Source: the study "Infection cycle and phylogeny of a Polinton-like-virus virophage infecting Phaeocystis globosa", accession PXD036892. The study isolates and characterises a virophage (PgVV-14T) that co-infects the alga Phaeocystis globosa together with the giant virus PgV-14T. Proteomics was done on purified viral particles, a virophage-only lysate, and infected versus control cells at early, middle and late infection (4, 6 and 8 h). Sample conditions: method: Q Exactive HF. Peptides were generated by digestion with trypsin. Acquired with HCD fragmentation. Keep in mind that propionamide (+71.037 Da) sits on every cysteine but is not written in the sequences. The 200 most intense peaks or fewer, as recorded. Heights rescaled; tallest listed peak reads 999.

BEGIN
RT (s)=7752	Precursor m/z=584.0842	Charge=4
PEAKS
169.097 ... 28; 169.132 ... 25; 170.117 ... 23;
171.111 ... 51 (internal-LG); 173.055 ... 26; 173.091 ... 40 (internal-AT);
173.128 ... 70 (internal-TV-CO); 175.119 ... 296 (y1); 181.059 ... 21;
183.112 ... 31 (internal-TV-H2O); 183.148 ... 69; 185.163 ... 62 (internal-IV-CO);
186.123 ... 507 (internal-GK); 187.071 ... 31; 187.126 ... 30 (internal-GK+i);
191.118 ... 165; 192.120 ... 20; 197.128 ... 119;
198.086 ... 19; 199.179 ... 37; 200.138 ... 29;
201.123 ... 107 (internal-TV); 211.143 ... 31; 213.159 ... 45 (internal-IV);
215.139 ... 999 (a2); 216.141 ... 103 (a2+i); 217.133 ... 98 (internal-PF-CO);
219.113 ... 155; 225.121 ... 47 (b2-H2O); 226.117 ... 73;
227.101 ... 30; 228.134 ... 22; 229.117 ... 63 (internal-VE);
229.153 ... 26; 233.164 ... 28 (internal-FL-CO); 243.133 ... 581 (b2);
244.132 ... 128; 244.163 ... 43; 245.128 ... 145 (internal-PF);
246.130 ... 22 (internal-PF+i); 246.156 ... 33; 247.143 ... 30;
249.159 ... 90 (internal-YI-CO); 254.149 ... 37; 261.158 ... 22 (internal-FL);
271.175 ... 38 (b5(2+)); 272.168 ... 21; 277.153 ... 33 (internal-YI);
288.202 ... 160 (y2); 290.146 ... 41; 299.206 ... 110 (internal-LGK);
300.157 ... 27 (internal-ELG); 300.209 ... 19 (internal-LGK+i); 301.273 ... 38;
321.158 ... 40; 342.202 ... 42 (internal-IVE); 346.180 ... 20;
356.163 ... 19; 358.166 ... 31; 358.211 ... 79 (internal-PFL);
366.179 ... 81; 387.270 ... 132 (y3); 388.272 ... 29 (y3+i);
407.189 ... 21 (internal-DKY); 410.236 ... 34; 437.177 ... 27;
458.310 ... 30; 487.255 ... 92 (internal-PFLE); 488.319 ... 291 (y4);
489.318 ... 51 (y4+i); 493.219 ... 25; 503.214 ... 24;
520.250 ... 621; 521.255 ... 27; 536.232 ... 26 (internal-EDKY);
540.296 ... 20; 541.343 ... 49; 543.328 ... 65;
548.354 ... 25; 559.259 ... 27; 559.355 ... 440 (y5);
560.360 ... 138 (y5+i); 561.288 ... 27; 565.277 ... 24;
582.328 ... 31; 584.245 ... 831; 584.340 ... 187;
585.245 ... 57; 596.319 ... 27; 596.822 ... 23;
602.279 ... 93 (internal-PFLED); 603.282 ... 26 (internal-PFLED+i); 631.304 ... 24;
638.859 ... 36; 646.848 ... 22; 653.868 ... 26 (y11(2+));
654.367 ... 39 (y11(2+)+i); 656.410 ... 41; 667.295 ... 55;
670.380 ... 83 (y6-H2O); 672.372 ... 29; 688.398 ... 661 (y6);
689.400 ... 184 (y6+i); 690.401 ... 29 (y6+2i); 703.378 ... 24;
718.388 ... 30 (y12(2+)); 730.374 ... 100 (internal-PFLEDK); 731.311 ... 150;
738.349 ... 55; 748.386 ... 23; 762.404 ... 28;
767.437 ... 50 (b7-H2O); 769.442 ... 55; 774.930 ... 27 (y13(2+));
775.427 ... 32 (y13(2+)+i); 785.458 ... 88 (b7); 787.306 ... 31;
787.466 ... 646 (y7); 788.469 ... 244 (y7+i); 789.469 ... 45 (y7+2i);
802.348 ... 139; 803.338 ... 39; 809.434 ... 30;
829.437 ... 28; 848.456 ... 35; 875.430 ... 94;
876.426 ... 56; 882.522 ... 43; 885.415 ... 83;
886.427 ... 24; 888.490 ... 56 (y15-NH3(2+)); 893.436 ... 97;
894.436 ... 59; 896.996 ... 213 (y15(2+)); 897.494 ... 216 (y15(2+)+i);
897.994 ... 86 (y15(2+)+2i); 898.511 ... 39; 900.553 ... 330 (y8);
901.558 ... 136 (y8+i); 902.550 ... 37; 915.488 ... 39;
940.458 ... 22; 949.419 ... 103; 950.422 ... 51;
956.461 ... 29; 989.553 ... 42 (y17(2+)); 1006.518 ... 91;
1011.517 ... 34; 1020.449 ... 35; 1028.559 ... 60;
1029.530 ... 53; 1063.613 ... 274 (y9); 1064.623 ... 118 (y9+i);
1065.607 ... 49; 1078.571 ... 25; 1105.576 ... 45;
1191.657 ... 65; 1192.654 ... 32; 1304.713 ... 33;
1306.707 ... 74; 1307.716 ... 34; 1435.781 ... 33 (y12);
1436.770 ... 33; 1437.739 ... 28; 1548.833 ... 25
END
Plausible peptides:
  LELGKPFLEDKYIVEATVLR (99%)
Theoretical neutral mass: 2332.3042 Da | Intensity explained: 60% | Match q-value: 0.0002 | Neutral mass: 2332.308 Da | Stretches of unproven order: L1-E2, G4-K5, P6-F7, D10-K11